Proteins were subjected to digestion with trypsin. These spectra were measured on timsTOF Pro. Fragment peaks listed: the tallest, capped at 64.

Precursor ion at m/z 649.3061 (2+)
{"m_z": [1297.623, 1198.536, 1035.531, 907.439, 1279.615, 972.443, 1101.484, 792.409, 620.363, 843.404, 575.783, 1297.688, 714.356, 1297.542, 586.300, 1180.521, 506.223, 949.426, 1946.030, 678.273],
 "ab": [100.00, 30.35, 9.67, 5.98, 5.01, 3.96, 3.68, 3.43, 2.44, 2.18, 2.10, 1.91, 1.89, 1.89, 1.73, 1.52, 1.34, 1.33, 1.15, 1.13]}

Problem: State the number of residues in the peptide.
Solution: 10 residues long.

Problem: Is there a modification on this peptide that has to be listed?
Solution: No reportable modification.

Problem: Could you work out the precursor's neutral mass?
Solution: Using (m/z − 1.00728) × 2, the mass is 1296.598 Da.

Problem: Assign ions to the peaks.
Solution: 586.300 [y4], 714.356 [y5 +Q], 843.404 [y6 +E], 972.443 [y7 +E], 1101.484 [y8 +E], 1198.536 [y9 +P], 1180.521 [y9-H2O], 506.223 [internal-EQFT]

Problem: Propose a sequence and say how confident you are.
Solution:
1. VPEEEQFTYR, 0.99

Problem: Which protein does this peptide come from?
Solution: Vesicle amine transport 1 (LOC110538156, A0A8C7TE62, Oncorhynchus mykiss), residues 52 to 61 (other genes whose proteins hold it: 5).

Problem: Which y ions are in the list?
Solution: y4, y5, y6, y7, y8 and y9.

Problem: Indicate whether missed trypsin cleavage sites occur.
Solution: None.